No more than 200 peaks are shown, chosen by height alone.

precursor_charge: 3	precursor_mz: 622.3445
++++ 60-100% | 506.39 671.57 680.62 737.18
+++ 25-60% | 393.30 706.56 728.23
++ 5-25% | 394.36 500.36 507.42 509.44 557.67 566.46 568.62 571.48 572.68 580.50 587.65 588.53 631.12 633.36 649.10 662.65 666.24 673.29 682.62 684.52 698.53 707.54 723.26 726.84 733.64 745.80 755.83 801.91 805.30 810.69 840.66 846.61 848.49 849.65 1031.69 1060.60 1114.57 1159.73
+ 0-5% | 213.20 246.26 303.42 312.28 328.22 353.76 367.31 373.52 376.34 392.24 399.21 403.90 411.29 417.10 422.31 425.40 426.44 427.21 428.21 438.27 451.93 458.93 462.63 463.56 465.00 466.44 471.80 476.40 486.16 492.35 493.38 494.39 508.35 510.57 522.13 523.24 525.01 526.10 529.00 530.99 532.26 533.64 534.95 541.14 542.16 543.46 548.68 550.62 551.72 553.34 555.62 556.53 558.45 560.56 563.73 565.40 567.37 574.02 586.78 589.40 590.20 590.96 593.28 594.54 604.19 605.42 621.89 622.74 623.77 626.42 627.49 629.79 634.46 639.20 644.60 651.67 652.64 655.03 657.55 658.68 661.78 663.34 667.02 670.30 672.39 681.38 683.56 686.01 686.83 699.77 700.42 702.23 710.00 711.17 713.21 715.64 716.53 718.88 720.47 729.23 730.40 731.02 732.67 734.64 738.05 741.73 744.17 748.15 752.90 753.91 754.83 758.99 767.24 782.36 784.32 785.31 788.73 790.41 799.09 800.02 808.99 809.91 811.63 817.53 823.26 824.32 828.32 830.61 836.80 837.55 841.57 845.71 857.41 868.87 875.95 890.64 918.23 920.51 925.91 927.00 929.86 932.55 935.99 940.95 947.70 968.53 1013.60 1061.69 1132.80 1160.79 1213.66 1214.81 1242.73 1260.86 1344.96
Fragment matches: [(246.26, "y(2) +AR"), (393.30, "y(3) +F"), (506.39, "y(4) +L"), (706.56, "y(6) +TV"), (920.51, "y(8) +DV"), (509.44, "y(9) 2+ +P"), (476.40, "b(4)"), (733.64, "b(7) +GTV"), (848.49, "b(8) +D"), (1060.60, "b(10) +PD"), (1159.73, "b(11) +V"), (580.50, "b(11) 2+"), (631.12, "b(12) 2+ +T"), (680.62, "b(13) 2+ +V"), (737.18, "b(14) 2+ +L"), (810.69, "b(15) 2+ +F"), (571.48, "b(11)-H2O 2+"), (671.57, "b(13)-H2O 2+"), (728.23, "b(14)-H2O 2+"), (801.91, "b(15)-H2O 2+ or b(15)-NH3 2+"), (394.36, "y(3) isotope"), (507.42, "y(4) isotope"), (707.54, "y(6) isotope"), (734.64, "b(7) isotope"), (849.65, "b(8) isotope"), (1061.69, "b(10) isotope"), (1160.79, "b(11) isotope")]
Best match: KLYAGTVDPDVTVLFAR
Chance of being right: 99%
Theoretical neutral mass: 1864.0094 Da; Intensity explained: 54%; Backbone bonds with an ion: 10 of 16; Protein: ATP phosphoribosyltransferase (hisG, A0A8T5CNS3); Location: 33-49; Protein's organism: Haloferax volcanii; Precursor neutral mass: 1864.012 Da

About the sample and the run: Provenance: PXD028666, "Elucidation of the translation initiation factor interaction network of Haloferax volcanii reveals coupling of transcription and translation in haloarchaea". Sample organism: Haloferax volcanii. Conditions of this sample: material: cytoplasmic extract, nickel affinity eluate; extract: His6-tag co-affinity isolation, tryptic digest. Enzymatic digestion was performed using trypsin. Spectra were recorded on LTQ Orbitrap Velos using CID fragmentation. MS2 resolution: low (0.5 m/z tolerance).